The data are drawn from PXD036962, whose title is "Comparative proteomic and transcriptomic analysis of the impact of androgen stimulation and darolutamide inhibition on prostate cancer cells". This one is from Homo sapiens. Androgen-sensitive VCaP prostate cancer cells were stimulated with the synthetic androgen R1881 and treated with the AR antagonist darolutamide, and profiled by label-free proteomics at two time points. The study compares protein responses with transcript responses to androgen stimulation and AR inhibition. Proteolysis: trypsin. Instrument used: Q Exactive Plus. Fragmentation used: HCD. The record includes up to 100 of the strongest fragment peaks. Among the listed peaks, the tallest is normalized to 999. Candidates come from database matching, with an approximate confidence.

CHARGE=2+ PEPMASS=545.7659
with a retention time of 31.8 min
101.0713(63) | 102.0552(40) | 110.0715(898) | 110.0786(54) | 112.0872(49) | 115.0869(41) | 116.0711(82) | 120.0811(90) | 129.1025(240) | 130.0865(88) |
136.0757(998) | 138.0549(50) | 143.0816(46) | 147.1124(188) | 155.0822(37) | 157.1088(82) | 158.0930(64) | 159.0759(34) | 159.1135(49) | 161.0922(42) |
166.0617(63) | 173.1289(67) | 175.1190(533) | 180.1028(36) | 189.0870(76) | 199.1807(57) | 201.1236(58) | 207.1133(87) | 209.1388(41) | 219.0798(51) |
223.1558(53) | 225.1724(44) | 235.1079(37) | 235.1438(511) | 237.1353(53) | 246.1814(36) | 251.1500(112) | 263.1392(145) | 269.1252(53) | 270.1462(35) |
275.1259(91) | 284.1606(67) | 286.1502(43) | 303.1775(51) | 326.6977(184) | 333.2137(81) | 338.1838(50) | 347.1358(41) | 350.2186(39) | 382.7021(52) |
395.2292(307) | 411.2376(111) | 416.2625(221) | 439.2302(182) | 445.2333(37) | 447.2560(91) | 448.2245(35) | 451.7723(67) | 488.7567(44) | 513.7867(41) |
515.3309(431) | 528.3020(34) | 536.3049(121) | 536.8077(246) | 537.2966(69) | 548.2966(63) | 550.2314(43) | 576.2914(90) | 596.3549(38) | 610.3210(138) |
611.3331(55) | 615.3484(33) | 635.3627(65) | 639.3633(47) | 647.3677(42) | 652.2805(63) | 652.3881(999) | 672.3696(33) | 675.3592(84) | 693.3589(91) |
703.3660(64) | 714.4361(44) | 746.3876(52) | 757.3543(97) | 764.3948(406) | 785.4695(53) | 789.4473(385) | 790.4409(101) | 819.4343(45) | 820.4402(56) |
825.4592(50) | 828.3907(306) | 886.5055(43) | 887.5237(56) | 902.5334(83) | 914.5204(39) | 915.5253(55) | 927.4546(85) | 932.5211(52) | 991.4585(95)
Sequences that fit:
- VYAM[Oxidation]YNSVK | 99%
Modifications: oxidation on M4
Formula: C49H75N11O15S
Bond coverage: 8 of 8
Protein's organism: Homo sapiens
Observed mass: 1089.517 Da
Identified fragments:
147.1124 → y1
246.1814 → y2
333.2137 → y3
447.2560 → y4
610.3210 → y5
757.3543 → y6
828.3907 → y7
991.4585 → y8
263.1392 → b2
129.1025 → y1-H2O
130.0865 → y1-NH3
693.3589 → y6-CH4SO
764.3948 → y7-CH4SO
927.4546 → y8-CH4SO
235.1438 → a2
136.0757 → Imm-Y